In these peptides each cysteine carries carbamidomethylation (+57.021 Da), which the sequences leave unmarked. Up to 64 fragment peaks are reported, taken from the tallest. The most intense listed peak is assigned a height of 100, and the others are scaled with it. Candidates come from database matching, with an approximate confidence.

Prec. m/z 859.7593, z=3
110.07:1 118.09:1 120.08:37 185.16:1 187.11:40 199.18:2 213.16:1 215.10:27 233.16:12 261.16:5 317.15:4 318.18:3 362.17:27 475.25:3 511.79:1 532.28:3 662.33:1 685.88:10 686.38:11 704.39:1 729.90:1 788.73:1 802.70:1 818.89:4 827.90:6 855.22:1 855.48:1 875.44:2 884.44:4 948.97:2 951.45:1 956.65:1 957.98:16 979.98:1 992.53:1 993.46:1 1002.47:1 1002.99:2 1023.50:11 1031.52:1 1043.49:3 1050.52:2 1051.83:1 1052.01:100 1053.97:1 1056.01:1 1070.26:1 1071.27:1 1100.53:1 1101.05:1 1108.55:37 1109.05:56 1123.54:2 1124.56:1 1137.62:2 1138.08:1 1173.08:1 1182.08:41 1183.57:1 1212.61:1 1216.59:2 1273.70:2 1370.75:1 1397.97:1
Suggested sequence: DVFLGMFLYEYARRHPDYSVV 90%
Theoretical neutral mass: 2576.2522 Da
Bond coverage: 9 of 20
Source protein: Albumin (ALB, P02768)
Protein's organism: Homo sapiens
Residues the ladder does not order: D1-V2, Y9-D17, Y18-V20
Assignments: 110.07 Imm-H, 118.09 y1, 120.08 Imm-F, 187.11 a2, 215.10 b2, 233.16 int FL-CO, 261.16 int FL, 318.18 int FLG, 362.17 b3, 475.25 b4, 532.28 b5, 827.90 y13²⁺, 875.44 y14-H2O²⁺, 884.44 y14²⁺, 948.97 y15-H2O²⁺, 957.98 y15²⁺, 1023.50 y16²⁺, 1043.49 y17-NH3²⁺, 1052.01 y17²⁺, 1056.01 b17²⁺, 1108.55 y18²⁺, 1109.05 y18²⁺ isotope, 1173.08 y19-H2O²⁺, 1182.08 y19²⁺

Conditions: Organism: Homo sapiens. Sample conditions: clinical group: histologically normal; time: adult; material: liver; extract: SDS-PAGE gel protein fractionation; method: gel fractionation, LTQ Orbitrap Velos; fraction: 02. Precursor fragmentation: HCD.